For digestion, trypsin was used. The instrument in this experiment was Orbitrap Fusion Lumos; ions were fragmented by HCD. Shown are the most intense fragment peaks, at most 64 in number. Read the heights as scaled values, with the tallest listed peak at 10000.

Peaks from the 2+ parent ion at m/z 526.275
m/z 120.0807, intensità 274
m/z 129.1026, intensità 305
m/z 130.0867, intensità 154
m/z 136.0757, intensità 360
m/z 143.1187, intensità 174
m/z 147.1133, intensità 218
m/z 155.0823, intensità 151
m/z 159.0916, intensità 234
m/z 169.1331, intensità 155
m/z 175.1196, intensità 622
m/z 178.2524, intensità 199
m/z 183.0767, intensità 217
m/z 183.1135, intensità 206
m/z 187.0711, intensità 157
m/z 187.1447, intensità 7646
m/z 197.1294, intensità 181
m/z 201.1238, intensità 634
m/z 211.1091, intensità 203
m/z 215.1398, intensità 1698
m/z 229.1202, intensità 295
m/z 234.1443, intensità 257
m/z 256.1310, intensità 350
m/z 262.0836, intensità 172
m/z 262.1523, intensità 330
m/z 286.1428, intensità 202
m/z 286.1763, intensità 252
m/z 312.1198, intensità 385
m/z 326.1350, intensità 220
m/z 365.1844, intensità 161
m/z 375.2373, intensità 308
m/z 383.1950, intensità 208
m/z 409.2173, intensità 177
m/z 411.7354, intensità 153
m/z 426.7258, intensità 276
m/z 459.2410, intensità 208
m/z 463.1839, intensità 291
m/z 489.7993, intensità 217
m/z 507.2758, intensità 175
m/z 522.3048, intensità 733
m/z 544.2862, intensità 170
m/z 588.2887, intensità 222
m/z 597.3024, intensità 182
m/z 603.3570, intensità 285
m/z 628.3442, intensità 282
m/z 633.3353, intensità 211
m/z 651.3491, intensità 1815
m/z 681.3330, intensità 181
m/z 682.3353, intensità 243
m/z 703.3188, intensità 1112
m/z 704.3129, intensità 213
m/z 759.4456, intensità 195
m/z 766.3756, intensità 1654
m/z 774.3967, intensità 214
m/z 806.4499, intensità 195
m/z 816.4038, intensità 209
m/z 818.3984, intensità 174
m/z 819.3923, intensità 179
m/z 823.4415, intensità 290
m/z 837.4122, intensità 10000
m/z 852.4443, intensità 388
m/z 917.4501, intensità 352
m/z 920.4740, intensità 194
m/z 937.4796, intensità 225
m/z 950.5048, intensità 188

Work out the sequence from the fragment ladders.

Neutral mass 1050.535 Da (precursor m/z 526.275, 2+).

y ladder, read from the C-terminal end, beginning with water plus a proton (19.018):
y1 175.1196: +156.1018 = R
y2 262.1523: +87.0327 = S
y3 375.2373: +113.0850 = L/I
y4 522.3048: +147.0675 = F
y5 651.3491: +129.0443 = E
y6 766.3756: +115.0265 = D
y7 837.4122: +71.0366 = A
y8 950.5048: +113.0926 = L/I
Final y -> MH+: 101.04 = T

b ladder (N-terminus first), start = proton (1.007):
b2 215.1398: +214.1325 = possibly L/I + T
b3 286.1763: +71.0365 = A

The spectrum matches TIADEFISR, whose calculated mass is 1050.535 Da. The masses do not tell L from I, so that choice is not read from the ladders.

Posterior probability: 99%
Annotated peaks: y_7 = 837.4122, a_2 = 187.1447, y_5 = 651.3491, b_2 = 215.1398, y_6 = 766.3756, y_4 = 522.3048, internal IS = 201.1238, y_1 = 175.1196, y_2 = 262.1523, y_3 = 375.2373, internal ADEF = 463.1839, imm. F = 120.0807, b_3 = 286.1763, y_5-H2O = 633.3353, b_4-H2O = 383.1950, internal IS-H2O = 183.1135, y_8 = 950.5048, b_2-H2O = 197.1294, internal AD = 187.0711